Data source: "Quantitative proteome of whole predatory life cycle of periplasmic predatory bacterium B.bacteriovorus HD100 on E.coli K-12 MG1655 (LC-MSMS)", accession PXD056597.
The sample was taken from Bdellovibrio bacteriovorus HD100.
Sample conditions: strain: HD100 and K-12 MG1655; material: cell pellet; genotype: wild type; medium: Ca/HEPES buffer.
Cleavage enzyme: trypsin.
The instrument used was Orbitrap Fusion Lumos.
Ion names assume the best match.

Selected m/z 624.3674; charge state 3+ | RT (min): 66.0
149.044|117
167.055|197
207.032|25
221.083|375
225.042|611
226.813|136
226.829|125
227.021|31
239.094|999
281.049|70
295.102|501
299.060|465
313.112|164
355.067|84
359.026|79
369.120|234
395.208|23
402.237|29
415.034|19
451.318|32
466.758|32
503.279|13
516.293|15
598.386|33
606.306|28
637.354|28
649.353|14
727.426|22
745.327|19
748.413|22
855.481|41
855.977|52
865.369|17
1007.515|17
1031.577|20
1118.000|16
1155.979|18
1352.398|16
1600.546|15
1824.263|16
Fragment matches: 451.318 [y1 +K[+304.2071]], 598.386 [y2 +F], 727.426 [y3 +E], 402.237 [b5++], 466.758 [b6++ +E], 1031.577 [b7 +V], 516.293 [b7++], 637.354 [b9++ +IE]
Peptide matches:
* [+304.2071]-RAGVDEVIEFK[+304.2071] | 0.90
PTMs: a TMTpro tag on the N-terminus and a TMTpro tag on K11; Elemental formula: C72[13C]14H141N17[15N]4O24; Precursor error: -0.3 ppm; Source protein: Putative N6-adenine-specific DNA methylase (Bd0946, Q6MPB2); Protein's organism: Bdellovibrio bacteriovorus; Neutral mass: 1870.080 Da; Order taken from the database: R1-D5